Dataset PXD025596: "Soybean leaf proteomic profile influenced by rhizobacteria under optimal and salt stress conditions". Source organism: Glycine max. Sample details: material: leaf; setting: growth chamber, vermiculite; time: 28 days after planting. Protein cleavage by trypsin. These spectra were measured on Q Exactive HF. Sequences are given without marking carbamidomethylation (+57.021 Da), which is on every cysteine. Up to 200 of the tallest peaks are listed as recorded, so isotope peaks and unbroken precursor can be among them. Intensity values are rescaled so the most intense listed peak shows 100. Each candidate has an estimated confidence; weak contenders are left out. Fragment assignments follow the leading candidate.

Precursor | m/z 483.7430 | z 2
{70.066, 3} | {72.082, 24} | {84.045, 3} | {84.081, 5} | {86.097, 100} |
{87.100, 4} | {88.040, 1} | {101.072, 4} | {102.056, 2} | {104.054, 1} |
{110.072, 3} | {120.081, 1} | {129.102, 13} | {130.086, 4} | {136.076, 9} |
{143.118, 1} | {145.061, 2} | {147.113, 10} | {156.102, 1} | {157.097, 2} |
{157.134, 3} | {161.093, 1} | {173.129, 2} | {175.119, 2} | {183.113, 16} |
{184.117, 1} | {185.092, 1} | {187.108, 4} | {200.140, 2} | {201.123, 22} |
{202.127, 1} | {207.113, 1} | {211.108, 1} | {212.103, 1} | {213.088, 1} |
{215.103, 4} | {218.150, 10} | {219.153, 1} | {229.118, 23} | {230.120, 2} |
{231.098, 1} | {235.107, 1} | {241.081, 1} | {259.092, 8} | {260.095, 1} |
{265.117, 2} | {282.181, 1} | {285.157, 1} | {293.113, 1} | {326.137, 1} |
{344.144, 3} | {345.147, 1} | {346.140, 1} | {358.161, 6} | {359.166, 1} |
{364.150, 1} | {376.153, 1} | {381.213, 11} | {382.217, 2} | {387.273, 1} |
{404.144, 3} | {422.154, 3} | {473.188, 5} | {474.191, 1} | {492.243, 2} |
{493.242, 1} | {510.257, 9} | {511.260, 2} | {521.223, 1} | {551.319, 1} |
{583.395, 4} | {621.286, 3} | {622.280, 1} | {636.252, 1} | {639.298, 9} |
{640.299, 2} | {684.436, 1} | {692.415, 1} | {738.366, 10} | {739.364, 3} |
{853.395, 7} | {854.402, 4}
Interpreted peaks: V immonium at 72.082, E-H2O immonium at 84.045, K-NH3 immonium at 84.081, L/I immonium at 86.097, L/I immonium isotope at 87.100, D immonium at 88.040, E immonium at 102.056, y1-H2O at 129.102, y1-NH3 at 130.086, Y immonium at 136.076, y1 at 147.113, internal-DV-CO at 187.108, y2-H2O at 200.140, a2 at 201.123, a2 isotope at 202.127, internal-YA-CO at 207.113, b2-H2O at 211.108, internal-DV at 215.103, y2 at 218.150, y2 isotope at 219.153, b2 at 229.118, b2 isotope at 230.120, internal-EE-CO at 231.098, internal-YA at 235.107, internal-EE-H2O at 241.081, internal-EE at 259.092, internal-EE isotope at 260.095, internal-EY-CO at 265.117, internal-EY at 293.113, internal-DVE-H2O at 326.137, internal-DVE at 344.144, internal-DVE isotope at 345.147, internal-EYA-H2O at 346.140, internal-VEE at 358.161, internal-VEE isotope at 359.166, internal-EYA at 364.150, y3 at 381.213, y3 isotope at 382.217, internal-EEY-H2O at 404.144, internal-EEY at 422.154, internal-DVEE at 473.188, internal-DVEE isotope at 474.191, y4-H2O at 492.243, y4-H2O isotope at 493.242, y4 at 510.257, y4 isotope at 511.260, internal-VEEY at 521.223, y5-H2O at 621.286, y5 at 639.298, y5 isotope at 640.299, y6 at 738.366, y6 isotope at 739.364, y7 at 853.395, y7 isotope at 854.402
Assignment: LDVEEYAK
Est. probability: 0.99
Modified residues: none | Calculated monoisotopic mass: 965.4706 Da | Matched intensity: 87% | Backbone bonds with an ion: 7 of 7 | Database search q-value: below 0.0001 | Species: Glycine max | Neutral mass: 965.471 Da | Order not shown by the fragments: none